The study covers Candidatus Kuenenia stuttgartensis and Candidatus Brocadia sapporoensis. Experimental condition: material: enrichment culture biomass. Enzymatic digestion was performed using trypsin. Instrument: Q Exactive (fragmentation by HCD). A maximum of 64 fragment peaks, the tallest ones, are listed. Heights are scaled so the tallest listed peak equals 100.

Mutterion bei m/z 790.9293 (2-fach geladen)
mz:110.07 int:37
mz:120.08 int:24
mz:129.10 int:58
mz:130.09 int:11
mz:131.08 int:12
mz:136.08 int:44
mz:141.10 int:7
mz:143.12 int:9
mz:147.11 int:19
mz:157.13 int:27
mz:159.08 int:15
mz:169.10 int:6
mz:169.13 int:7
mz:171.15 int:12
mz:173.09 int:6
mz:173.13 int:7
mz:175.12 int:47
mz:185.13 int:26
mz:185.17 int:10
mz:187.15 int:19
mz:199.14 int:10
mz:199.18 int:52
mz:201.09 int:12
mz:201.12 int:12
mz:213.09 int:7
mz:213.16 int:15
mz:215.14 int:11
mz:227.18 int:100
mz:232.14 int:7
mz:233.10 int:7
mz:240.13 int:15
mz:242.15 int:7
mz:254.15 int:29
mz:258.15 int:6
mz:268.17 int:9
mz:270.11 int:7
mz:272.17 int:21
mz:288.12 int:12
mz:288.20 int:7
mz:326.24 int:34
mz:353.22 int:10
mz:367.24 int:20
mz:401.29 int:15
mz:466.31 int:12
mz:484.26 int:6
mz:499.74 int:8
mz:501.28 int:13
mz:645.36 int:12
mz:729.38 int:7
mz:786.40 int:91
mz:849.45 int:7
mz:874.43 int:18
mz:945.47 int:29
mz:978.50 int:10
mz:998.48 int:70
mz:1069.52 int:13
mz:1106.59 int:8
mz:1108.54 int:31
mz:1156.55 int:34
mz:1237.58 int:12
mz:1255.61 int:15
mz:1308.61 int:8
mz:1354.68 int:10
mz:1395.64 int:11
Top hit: ILVVSAPDGPMPQTR [99%]
Modified residues: none
Molecular formula: C69H117N19O21S
Calculated mass: 1579.8392 Da
Mass error: +3.1 ppm
Peptide ends: one end was not made by the enzyme
Order not fixed by the main ion series: P7-D8, P10-M11, P12-T14
What each peak is: y(1) at 175.12, y(4) at 501.28, y(6) at 729.38, y(7) at 786.40, y(9) at 998.48, y(9)^2 at 499.74, y(10) at 1069.52, y(11) at 1156.55, y(12) at 1255.61, y(13) at 1354.68, b(2) at 227.18, b(3) at 326.24, a(2) at 199.18, int(SA-28) at 131.08, int(AP-28) at 141.10, int(SA) at 159.08, int(AP) at 169.10, int(VV-28) at 171.15, int(LV-28) at 185.17, int(VV) at 199.14, int(PD) at 213.09, int(LV) at 213.16, int(VSA-18) at 240.13, int(VSA) at 258.15, int(PDG) at 270.11